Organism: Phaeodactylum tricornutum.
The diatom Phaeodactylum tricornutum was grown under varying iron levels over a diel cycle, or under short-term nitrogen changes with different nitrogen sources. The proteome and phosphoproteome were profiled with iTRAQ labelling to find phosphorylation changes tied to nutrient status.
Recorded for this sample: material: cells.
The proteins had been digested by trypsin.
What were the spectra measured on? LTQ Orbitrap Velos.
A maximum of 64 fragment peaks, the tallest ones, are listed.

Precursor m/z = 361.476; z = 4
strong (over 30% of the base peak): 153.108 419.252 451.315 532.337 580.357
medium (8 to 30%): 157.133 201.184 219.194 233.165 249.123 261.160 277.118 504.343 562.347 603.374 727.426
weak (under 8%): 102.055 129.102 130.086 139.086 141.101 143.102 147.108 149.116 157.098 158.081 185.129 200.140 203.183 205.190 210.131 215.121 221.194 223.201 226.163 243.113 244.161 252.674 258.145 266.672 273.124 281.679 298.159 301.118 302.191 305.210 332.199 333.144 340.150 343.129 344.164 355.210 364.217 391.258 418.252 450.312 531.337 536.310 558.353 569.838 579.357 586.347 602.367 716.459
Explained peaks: imm. E = 102.06; int IA-CO = 157.13; int IA = 185.13; y(1) 2+ = 226.16; int LF-CO = 233.17; int FE-CO = 249.12; int LF = 261.16; int FE = 277.12; y(2)-H2O 2+ = 281.68; whole tag = 305.21; y(3)-H2O 2+ = 355.21; y(3) 2+ = 364.22; a(1) = 391.26; b(1) = 419.25; y(1) = 451.32; a(2) = 504.34; b(2) = 532.34; y(2)-H2O = 562.35; y(2) = 580.36; b(3)-NH3 = 586.35; b(3) = 603.37; b(4) = 716.46; y(3) = 727.43
Leading candidate: (+304.21)-NIALFEK(+304.21) - confident, 99%
Backbone bonds with an ion: 6 of 6
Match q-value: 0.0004
Organism: Phaeodactylum tricornutum
Neutral mass: 1441.875 Da